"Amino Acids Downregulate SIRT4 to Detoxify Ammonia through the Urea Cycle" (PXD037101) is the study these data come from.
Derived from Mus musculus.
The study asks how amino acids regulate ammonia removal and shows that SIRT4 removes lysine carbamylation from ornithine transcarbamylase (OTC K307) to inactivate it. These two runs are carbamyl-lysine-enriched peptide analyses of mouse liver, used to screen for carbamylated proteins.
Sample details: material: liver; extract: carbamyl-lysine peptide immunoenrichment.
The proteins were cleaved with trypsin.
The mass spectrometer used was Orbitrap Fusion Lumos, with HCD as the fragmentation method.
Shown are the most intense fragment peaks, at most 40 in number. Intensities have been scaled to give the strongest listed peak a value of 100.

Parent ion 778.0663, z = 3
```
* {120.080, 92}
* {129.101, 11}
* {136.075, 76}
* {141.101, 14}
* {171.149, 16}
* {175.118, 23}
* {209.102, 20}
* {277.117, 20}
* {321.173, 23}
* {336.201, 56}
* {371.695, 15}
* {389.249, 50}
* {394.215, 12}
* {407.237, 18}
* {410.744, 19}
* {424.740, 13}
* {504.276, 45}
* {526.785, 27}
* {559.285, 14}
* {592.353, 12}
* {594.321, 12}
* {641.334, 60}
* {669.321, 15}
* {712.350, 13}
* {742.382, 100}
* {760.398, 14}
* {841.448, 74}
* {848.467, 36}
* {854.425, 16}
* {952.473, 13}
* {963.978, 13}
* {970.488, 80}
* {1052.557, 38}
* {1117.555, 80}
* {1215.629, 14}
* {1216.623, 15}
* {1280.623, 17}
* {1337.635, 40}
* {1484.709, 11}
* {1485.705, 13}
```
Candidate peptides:
1) VVHAK[Carbamidomethyl]GAGAFGYFEVTHDITR	moderate, 70%
2) none of these	very low, 30%
Measured neutral mass: 2331.177 Da
Assigned peaks: 175.118 y1, 389.249 y3, 504.276 y4, 641.334 y5, 321.173 y5^2, 742.382 y6, 371.695 y6^2, 841.448 y7, 970.488 y8, 1117.555 y9, 559.285 y9^2, 1280.623 y10, 1337.635 y11, 669.321 y11^2, 1484.709 y12, 336.201 b3, 407.237 b4, 592.353 b5, 848.467 b9, 424.740 b9^2, 1052.557 b11, 526.785 b11^2, 1215.629 b12, 952.473 y8-18, 760.398 b8-17, 171.149 a2, 209.102 internal HA, 277.117 internal FE, 394.215 internal HAK[Carbamidomethyl], 120.080 imm(F), 136.075 imm(Y), 1216.623 b12 iso1, 1485.705 y12 iso1